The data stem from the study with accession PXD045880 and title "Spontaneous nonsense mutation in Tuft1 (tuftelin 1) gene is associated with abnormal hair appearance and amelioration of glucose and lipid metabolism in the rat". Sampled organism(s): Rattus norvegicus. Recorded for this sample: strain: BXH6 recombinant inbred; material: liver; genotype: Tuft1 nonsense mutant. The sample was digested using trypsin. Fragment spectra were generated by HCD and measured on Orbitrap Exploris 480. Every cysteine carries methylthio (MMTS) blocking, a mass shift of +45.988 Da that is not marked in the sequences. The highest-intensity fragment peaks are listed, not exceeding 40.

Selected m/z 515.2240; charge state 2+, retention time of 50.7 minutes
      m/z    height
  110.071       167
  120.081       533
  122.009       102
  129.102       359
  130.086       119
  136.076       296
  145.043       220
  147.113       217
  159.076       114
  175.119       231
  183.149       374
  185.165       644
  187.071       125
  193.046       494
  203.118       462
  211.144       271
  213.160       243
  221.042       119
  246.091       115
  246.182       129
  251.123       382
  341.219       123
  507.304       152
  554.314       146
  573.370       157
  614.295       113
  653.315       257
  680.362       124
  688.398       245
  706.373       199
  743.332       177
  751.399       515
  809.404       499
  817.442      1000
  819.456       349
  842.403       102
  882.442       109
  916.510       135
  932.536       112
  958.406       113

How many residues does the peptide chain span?
Residues: 9.

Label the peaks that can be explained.
129.102 = y1-H2O | 130.086 = y1-NH3 | 136.076 = imm(Y) | 147.113 = y1 | 193.046 = a2 | 221.042 = b2 | 246.182 = y2 | 653.315 = y5 | 809.404 = y7 | 958.406 = y8

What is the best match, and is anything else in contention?
ACGVDYEVK
Match probability: 99%